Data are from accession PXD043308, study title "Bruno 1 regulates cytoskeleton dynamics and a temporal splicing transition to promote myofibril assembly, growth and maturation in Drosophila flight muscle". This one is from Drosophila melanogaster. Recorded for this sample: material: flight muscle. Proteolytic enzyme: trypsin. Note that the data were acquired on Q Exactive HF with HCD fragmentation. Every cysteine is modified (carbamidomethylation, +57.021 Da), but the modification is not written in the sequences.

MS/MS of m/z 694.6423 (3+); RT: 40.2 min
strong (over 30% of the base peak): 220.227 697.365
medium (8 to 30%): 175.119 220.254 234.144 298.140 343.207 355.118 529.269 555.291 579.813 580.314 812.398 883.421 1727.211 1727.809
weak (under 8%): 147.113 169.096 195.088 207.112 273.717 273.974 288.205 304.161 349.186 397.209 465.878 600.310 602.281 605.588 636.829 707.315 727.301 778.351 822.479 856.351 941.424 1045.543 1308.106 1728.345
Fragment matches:
175.12	y1 +R
343.21	y3 +PA
529.27	y5 +GE
600.31	y6 +A
697.37	y7 +P
349.19	y7 2+
812.40	y8 +D
883.42	y9 +A
1727.81	y16
195.09	b2 +GH
355.12	b3 +C
727.30	b6 +PFQ
856.35	b7 +E
169.10	internal PA
298.14	internal EPA
Best hit: GHCPFQETNQADPAGEPAR
ID confidence: 0.99
Modifications: only the fixed ones | Formula: C86H128N28O31S | Monoisotopic mass: 2080.9021 Da | Precursor error: +1.4 ppm | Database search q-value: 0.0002 | Protein match: Protein ref(2)P (ref(2)P, P14199) | Position in protein: 196-214 | Measured neutral mass: 2080.905 Da | Residues the ladder does not order: G1-H2, P4-Q6, T8-Q10, G15-E16, P17-A18